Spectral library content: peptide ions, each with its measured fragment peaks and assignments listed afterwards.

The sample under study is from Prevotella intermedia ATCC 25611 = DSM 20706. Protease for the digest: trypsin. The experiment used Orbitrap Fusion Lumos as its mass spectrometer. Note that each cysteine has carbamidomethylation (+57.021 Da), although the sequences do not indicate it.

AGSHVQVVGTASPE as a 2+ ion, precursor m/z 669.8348
110.071,8 (imm. H)
129.102,18 (internal VG-CO)
130.086,3
136.075,10
141.018,4
147.112,8
148.060,2 (y1)
157.097,4 (internal VG)
173.128,2
175.119,4
185.092,6 (internal SP)
209.139,2 (internal HV-CO)
227.103,3 (y2-H2O)
237.134,2 (internal HV)
240.134,2
244.128,2
245.113,100 (y2)
260.196,3
304.140,2
332.145,12 (y3)
353.157,4 (b4)
361.182,2
389.715,2 (b8++)
424.229,3 (a5)
445.747,2
452.225,11 (b5)
459.742,4 (b10-H2O++)
466.210,2
494.905,3
560.789,2
575.799,2
580.284,10 (b6)
604.304,3
605.308,4
609.320,2
651.359,4 (a7)
660.387,4
660.888,6
661.331,2
679.352,21 (b7)
736.372,2
741.855,4
742.356,5
756.461,3
767.370,3
768.372,3
768.443,2
778.420,18 (b8)
824.896,2
835.438,5 (b9)
882.420,2
918.474,5 (b10-H2O)
930.431,3
936.489,5 (b10)
989.519,5 (b11-H2O)
1007.526,6 (b11)
1016.485,2
1076.545,7 (b12-H2O)
1080.494,2
1094.559,9 (b12)
1109.535,2
1245.573,2
1246.579,5
1345.637,3
Estimated confidence: 99%

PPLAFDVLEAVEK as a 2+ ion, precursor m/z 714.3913
102.055,20 (imm. E)
110.071,27
120.081,46 (imm. F)
126.055,22
129.102,100 (y1-H2O)
130.086,35 (y1-NH3)
136.076,25
147.113,84 (y1)
159.092,16
167.118,16 (a2)
169.097,16
175.119,32
183.149,82 (internal PL-CO)
195.113,20 (b2)
201.123,17
211.144,65 (internal PL)
214.118,46
240.134,29
243.134,18 (internal LE)
258.108,15
258.145,89 (y2-H2O)
265.130,21
276.155,68 (y2)
282.181,40 (internal PLA)
293.124,24
308.197,30 (b3)
357.177,19
375.224,27 (y3)
379.234,47 (b4)
433.210,14 (internal AFDV)
446.261,34 (y4)
526.303,18 (b5)
528.267,16
544.277,17 (internal PLAFD)
575.302,27 (y5)
641.329,63 (b6)
665.866,54 (y12++)
671.420,21
675.334,14
688.385,21 (y6)
740.397,73 (b7)
746.370,16
772.377,18
772.467,36
779.415,19
787.455,27 (y7)
843.412,27
853.479,63 (b8)
902.481,36 (y8)
908.455,17
919.535,25
956.498,17
972.453,24
982.523,70 (b9)
1021.541,16
1032.617,21
1049.549,69 (y9)
1053.552,66 (b10)
1085.540,15
1120.585,97 (y10)
1133.596,19
1152.626,24 (b11)
1233.667,40 (y11)
1330.720,39 (y12)
Estimated confidence: 99%